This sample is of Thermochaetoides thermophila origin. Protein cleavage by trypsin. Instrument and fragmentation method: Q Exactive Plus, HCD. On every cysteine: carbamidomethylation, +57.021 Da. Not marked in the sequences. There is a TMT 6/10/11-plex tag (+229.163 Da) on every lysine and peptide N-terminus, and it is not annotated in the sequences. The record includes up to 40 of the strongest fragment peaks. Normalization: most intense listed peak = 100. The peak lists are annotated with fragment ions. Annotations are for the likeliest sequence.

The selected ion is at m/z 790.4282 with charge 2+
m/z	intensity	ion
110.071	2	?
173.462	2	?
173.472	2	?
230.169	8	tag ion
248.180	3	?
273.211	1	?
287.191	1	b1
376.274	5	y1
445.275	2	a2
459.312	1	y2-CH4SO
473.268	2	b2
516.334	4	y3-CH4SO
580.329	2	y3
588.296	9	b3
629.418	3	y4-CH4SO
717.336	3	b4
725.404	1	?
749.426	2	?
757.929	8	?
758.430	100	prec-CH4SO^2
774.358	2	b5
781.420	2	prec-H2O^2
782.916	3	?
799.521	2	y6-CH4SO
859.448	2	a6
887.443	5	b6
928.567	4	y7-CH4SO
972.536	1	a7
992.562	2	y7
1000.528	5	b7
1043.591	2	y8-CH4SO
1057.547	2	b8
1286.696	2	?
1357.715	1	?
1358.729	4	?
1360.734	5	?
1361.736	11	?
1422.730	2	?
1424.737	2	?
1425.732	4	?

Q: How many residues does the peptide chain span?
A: The peptide is 10 residues long.

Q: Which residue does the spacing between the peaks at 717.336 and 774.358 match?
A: For a gap of 57.022, the match is glycine (G), with residue mass 57.021.

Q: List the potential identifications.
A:
#1 GWDEGLLGM[Oxidation]K (highly likely)
#2 GWDEAVLGM[Oxidation]K (less likely)
Another sequence also explains some of the peaks.

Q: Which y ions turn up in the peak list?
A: y1, y3 and y7.